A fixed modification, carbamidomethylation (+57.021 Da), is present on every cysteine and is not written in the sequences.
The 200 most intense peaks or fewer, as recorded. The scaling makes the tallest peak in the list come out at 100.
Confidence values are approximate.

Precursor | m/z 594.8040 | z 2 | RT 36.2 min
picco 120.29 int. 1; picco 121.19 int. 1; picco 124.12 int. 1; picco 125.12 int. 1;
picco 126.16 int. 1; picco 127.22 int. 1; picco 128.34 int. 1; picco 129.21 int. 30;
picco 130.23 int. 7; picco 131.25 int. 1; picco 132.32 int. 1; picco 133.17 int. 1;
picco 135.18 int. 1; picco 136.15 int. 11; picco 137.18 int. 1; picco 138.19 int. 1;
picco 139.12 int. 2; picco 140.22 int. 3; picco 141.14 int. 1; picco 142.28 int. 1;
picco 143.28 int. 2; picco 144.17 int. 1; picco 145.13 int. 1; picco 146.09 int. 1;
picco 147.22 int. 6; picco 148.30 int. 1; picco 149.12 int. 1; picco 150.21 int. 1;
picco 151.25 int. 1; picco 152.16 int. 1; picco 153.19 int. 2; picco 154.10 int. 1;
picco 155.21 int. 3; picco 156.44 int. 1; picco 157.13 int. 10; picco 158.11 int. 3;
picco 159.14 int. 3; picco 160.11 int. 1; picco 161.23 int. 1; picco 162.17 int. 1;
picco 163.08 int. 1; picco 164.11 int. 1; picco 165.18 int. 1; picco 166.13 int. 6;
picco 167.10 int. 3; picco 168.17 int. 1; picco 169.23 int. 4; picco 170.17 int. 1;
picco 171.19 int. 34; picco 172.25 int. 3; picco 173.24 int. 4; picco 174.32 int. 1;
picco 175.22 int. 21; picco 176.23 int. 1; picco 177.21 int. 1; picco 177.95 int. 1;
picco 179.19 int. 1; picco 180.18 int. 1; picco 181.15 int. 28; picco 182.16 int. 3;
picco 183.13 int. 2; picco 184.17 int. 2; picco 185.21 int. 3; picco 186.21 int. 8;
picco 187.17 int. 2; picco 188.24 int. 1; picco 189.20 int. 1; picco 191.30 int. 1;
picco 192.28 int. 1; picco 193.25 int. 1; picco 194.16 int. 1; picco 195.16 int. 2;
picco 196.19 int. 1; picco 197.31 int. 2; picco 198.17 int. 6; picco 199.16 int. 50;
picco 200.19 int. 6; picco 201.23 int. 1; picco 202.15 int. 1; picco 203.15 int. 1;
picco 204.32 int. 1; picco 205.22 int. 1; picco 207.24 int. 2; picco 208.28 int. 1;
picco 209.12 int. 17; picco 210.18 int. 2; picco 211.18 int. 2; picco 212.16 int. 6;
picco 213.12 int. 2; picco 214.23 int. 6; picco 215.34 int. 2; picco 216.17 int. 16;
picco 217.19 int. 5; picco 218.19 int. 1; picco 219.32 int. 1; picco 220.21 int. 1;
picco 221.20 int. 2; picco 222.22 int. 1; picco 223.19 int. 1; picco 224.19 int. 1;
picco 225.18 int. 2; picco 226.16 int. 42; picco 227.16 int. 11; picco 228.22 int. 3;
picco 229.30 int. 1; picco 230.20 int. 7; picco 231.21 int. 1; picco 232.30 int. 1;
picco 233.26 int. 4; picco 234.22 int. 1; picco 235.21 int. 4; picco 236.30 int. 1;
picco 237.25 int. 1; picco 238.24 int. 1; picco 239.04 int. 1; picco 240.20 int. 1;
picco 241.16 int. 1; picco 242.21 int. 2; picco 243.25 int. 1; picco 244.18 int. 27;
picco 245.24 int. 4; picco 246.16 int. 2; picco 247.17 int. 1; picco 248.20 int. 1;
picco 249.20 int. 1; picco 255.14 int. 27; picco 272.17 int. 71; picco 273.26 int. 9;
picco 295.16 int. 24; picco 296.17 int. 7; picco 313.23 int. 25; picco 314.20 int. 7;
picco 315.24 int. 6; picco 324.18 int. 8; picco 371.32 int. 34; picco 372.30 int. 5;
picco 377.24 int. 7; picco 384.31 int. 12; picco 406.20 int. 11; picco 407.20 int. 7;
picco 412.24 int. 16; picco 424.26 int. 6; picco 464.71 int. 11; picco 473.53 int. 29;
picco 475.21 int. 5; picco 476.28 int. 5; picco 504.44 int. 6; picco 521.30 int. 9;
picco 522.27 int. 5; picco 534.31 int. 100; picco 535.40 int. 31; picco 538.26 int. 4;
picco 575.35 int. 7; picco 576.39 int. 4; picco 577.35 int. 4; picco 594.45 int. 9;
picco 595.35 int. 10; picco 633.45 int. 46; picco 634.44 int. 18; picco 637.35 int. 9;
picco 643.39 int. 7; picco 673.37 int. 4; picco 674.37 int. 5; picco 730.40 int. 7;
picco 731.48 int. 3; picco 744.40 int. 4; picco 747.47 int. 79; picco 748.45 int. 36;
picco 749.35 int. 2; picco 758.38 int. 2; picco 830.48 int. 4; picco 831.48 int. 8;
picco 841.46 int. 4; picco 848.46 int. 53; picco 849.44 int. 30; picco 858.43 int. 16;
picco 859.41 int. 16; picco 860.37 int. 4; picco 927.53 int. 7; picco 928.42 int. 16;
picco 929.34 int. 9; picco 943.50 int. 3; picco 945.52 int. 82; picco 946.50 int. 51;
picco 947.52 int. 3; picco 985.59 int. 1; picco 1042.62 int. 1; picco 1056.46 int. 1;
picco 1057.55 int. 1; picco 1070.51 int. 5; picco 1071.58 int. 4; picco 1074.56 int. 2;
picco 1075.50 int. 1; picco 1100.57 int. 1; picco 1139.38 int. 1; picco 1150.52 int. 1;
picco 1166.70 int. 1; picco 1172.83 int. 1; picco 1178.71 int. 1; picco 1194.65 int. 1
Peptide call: ENPTNVYVPR
Match confidence: near certain
Calculated mass: 1187.5935 Da
Matched intensity: 59%
Bonds covered: 8 of 9
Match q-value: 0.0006
Residues whose order the peaks leave open: E1-N2
Peaks accounted for:
mz,ion
136.15,immonium Y
157.13,y1-H2O
175.22,y1
216.17,a2
226.16,b2-H2O
244.18,b2
255.14,y2-NH3
272.17,y2
313.23,a3
324.18,b3-NH3
371.32,y3
372.30,y3 isotope
424.26,b4-H2O
473.53,y8 2+
521.30,y9-H2O 2+
534.31,y4
535.40,y4 isotope
538.26,b5-H2O
633.45,y5
634.44,y5 isotope
637.35,b6-H2O
730.40,y6-NH3
731.48,y6-NH3 isotope
747.47,y6
748.45,y6 isotope
830.48,y7-H2O
831.48,y7-NH3
848.46,y7
849.44,y7 isotope
927.53,y8-H2O
945.52,y8
946.50,y8 isotope

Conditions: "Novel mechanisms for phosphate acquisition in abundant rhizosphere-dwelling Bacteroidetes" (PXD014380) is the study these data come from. The material is from Flavobacterium sp. 316. Sample details: strain: DSM2064 (UW101); treatment: phosphate deplete; dose: 50 µM KH2PO4; medium: Minimal A medium with glucose. enzyme=trypsin. The data come from Orbitrap Fusion ETD. Expect fragment mass errors of up to 0.5 m/z.